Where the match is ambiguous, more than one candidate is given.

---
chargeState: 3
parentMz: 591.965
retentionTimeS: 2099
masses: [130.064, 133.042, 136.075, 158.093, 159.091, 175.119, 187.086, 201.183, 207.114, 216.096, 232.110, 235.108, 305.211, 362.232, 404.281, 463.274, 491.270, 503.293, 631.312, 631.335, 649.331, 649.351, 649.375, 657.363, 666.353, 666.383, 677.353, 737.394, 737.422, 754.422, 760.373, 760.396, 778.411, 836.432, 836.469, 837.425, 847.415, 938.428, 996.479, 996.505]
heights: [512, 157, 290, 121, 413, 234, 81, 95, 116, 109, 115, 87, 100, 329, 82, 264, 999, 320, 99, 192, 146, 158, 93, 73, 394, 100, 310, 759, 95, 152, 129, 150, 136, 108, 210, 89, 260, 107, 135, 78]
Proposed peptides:
* [+304.2054]-GEWTC[+57.0215]VAYSQLR: secure
PTMs: an iTRAQ 8-plex tag on the N-terminus and carbamidomethylation on C5
Molecular formula: C71[13C]7H120N21[15N]O23S
Cleavages seen: 9 of 11
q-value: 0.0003
Precursor neutral mass: 1772.873 Da
Assigned peaks: [(175.12, "y1"), (503.29, "y4"), (666.35, "y5"), (737.39, "y6"), (836.47, "y7"), (996.51, "y8"), (362.23, "b1"), (491.27, "b2"), (677.35, "b3"), (778.41, "b4"), (938.43, "b5"), (158.09, "y1-NH3"), (649.33, "y5-NH3"), (760.40, "b4-H2O"), (463.27, "a2"), (649.35, "a3"), (207.11, "internal AY-CO"), (216.10, "internal SQ"), (235.11, "internal AY"), (133.04, "imm C(cam)"), (136.08, "imm Y"), (159.09, "imm W"), (305.21, "tag ion")]

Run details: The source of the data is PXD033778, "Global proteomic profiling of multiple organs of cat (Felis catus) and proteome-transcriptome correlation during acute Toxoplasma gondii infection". Source species: Felis catus. Experimental condition: time: 7 days post-infection. The proteins were cleaved with trypsin. Instrument: TripleTOF 5600.